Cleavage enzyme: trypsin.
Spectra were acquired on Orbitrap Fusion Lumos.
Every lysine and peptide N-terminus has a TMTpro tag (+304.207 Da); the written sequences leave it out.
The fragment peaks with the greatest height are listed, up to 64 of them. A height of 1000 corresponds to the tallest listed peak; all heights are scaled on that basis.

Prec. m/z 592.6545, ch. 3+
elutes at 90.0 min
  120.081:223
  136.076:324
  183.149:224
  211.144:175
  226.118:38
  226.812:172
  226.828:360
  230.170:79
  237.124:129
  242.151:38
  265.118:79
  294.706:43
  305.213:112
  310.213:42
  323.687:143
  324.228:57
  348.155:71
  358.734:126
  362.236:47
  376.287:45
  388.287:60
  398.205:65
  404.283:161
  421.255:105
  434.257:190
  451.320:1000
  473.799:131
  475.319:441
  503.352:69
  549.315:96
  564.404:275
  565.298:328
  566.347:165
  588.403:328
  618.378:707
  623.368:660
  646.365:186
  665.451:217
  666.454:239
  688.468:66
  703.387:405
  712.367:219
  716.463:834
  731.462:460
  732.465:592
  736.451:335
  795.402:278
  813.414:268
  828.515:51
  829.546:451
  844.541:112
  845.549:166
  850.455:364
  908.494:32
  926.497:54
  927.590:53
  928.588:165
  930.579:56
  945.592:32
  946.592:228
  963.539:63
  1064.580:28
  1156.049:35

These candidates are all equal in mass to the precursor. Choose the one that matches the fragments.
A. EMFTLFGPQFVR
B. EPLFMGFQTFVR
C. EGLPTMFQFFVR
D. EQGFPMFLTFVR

Candidate A, EMFTLFGPQFVR. Matched b and y ion counts: 13 for A, 2 for B, 2 for C and 2 for D.

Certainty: 99%
What each peak is: Imm-F 120.08, tag ion 305.21, y(5) 2+ 323.69, y(3) 421.26, b(1) 434.26, y(4) 549.32, b(2) 565.30, y(5) 646.37, y(6) 703.39, b(3) 712.37, b(4)-H2O 795.40, b(4) 813.41, y(7) 850.46, b(5)-H2O 908.49, b(5) 926.50, y(8) 963.54, y(9) 1064.58
Probable second peptide in the scan: VVDLLTYTIK [z=3] - y(1) 451.32, b(2) 503.35, y(2) 564.40, b(3) 618.38, y(3) 665.45, b(4) 731.46, y(4) 828.52, b(5) 844.54, b(6) 945.59